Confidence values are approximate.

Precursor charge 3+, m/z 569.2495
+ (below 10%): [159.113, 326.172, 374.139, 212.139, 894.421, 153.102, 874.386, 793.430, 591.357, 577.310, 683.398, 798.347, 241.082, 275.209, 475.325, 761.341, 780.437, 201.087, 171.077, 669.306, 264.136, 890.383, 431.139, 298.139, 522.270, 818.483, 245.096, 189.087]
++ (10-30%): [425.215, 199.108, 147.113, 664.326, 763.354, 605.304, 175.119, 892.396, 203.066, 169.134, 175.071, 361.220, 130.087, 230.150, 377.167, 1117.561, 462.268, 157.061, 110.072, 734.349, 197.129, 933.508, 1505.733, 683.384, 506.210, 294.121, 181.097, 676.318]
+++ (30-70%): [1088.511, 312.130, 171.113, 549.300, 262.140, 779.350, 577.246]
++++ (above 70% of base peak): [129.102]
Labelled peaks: y1 175.12; y3 361.22; y4 462.27; y5 549.30; y6 664.33; y7 779.35; b2 175.07; b3 312.13; b4 425.22; b5 522.27; b6 669.31; b7 798.35; y7-H2O 761.34; y8-H2O 890.38; b2-H2O 157.06; b3-H2O 294.12; b6-CH4SO 605.30; b7-CH4SO 734.35; PM(ox)E internal 374.14; imm H 110.07
Possible peptides:
1. SSHIPM(ox)EEDDSTSVR, 99%
Mods: oxidation on M6
Formula: C67H108N20O30S
Calculated mass: 1704.7261 Da
Observed mass: 1704.727 Da

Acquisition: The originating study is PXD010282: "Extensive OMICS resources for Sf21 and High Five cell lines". Organisms in this study: Spodoptera frugiperda and Trichoplusia ni. Recorded for this sample: strain: Sf21; material: cells; extract: tryptic peptides, high pH reversed-phase prefractionated; method: MaxQuant Andromeda peak list, HCD FTMS. Digestion was done with trypsin. The software merged each recognised isotope cluster into one peak at charge 1.